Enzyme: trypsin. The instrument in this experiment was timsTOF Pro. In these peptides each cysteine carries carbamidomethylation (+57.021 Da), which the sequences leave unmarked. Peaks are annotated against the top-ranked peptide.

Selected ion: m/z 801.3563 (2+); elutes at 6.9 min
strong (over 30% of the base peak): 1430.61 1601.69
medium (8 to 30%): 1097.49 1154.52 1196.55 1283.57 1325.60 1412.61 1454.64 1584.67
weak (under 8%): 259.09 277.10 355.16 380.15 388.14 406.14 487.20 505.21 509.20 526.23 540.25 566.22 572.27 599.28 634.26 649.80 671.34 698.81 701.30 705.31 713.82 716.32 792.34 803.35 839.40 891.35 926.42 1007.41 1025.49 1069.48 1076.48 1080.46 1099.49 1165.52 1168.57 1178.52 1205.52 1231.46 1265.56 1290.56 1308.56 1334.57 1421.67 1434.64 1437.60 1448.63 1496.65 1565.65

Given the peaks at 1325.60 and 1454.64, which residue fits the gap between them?
The step is 129.04; glutamate (E) has residue mass 129.04 and matches it.

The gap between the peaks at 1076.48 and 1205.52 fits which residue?
gap=129.04; residue=glutamate (E); residue mass=129.04

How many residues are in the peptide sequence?
A total of 14 residues.

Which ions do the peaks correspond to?
259.09 -> y2-H2O, 277.10 -> y2, 355.16 -> int PQE, 380.15 -> b4-NH3, 388.14 -> y3-H2O, 406.14 -> y3, 487.20 -> y4-H2O, 505.21 -> y4, 509.20 -> b5-NH3, 526.23 -> b5, 540.25 -> b10-H2O 2+, 566.22 -> b6-NH3, 634.26 -> y5, 792.34 -> prec-H2O 2+, 839.40 -> b8, 891.35 -> y7, 1076.48 -> y9, 1080.46 -> b10-NH3, 1097.49 -> b10, 1168.57 -> a11, 1196.55 -> b11, 1205.52 -> y10, 1308.56 -> b12-NH3, 1325.60 -> b12, 1412.61 -> y12-H2O, 1437.60 -> b13-NH3, 1454.64 -> b13, 1601.69 -> prec

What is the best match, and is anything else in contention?
* GNPQEGKQEEVEEE (very high, 99%)

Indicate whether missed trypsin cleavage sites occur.
Missed cleavage count: 1; located after K7.

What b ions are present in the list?
b5, b8, b10, b11, b12 and b13.

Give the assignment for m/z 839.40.
Assignment for m/z 839.40: b8, i.e. the first 8 residues (GNPQEGKQ), charge 1+.

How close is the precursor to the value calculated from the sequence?
theoretical_mz=801.3499; error=+8.0 ppm.